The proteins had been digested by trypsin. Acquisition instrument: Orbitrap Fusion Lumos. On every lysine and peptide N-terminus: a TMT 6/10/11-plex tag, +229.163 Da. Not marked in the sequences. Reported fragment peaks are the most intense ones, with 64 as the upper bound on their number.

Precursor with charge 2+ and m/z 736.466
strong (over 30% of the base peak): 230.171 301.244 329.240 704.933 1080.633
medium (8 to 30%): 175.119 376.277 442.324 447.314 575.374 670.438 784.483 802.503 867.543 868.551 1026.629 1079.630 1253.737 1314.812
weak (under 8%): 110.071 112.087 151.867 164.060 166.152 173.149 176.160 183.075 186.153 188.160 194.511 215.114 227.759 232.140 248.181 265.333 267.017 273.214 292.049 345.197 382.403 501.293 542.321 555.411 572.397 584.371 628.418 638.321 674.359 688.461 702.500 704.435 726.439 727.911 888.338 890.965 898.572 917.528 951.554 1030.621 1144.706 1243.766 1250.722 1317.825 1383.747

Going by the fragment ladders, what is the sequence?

Precursor record: m/z 736.466 | charge 2+ | neutral mass 1470.917 Da.

y ladder, read from the C-terminal end, beginning with water plus a proton (19.018):
y1 376.277: +357.259 = K(+229.16)
y2 447.314: +71.037 = A
y3 575.374: +128.060 = Q
y4 688.461: +113.087 = L/I
y5 802.503: +114.042 = N
y6 917.528: +115.025 = D
y7 1030.621: +113.093 = L/I
Intact peptide (MH+) less the final y ion: 441.30 = a gap, perhaps L/I + V, after taking off the terminal +229.16

b ladder as read from the N-terminus, with a proton (1.007) as the base:
b1 329.240: +328.233 = V with the terminal +229.16
b2 442.324: +113.084 = L/I
b3 555.411: +113.087 = L/I
b4 670.438: +115.027 = D
b5 784.483: +114.045 = N

The match is VILDNLQAK (calculated mass 1470.918 Da). The steps do not tell L from I, so the letters chosen there are not shown by the ladders.

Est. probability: 99%
Peak identities:
376.28,y1 +K
447.31,y2 +A
575.37,y3 +Q
688.46,y4 +L
802.50,y5 +N
917.53,y6 +D
1030.62,y7 +L
329.24,b1 +V
442.32,b2 +I
555.41,b3 +L
670.44,b4 +D
784.48,b5 +N
1079.63,b8-NH3
301.24,a1
230.17,cleaved tag